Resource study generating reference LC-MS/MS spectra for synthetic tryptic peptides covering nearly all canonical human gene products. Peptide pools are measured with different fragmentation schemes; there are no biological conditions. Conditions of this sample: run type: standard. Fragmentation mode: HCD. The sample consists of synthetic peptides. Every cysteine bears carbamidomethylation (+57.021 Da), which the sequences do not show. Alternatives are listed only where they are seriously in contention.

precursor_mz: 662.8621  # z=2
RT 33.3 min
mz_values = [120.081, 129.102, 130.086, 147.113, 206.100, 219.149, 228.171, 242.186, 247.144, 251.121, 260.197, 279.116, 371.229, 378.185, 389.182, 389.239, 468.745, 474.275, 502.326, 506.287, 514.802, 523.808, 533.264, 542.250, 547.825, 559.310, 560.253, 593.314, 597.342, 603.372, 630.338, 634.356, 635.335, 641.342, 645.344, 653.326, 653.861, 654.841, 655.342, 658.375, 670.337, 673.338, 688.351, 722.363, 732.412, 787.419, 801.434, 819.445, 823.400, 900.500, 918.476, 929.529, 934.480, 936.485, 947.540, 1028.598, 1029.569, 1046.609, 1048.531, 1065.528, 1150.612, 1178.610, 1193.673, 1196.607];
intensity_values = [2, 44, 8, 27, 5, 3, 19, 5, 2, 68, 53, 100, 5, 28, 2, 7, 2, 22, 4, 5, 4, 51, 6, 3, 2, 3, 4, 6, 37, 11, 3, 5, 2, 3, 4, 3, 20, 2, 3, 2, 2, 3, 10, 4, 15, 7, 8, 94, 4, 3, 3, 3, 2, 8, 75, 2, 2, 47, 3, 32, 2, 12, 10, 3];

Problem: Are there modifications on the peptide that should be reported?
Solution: Nope.

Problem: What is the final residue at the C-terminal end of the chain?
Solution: Residue: lysine (K).

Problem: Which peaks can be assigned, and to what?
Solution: 147.11: y1; 260.20: y2; 389.24: y3; 502.33: y4; 603.37: y5; 732.41: y6; 819.45: y7; 947.54: y8; 474.28: y8 2+; 1046.61: y9; 523.81: y9 2+; 1193.67: y10; 597.34: y10 2+; 279.12: b2; 378.19: b3; 593.31: b5; 823.40: b7; 936.49: b8; 468.75: b8 2+; 1065.53: b9; 533.26: b9 2+; 1178.61: b10; 129.10: y1-H2O; 130.09: y1-NH3; 242.19: y2-H2O; 371.23: y3-H2O; 801.43: y7-H2O; 929.53: y8-H2O; 1028.60: y9-H2O; 514.80: y9-H2O 2+; 918.48: b8-H2O; 251.12: a2; 1150.61: a10; 653.86: parent-H2O 2+; 219.15: int(FV-CO); 228.17: int(VK); 247.14: int(FV); 120.08: Imm-F

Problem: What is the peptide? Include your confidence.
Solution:
1) MFVKSETLELK (0.99)

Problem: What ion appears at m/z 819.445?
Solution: m/z 819.445: y7, the last 7 residues (SETLELK), charge 1+.

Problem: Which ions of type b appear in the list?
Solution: b2, b3, b5, b7, b8, b9 and b10.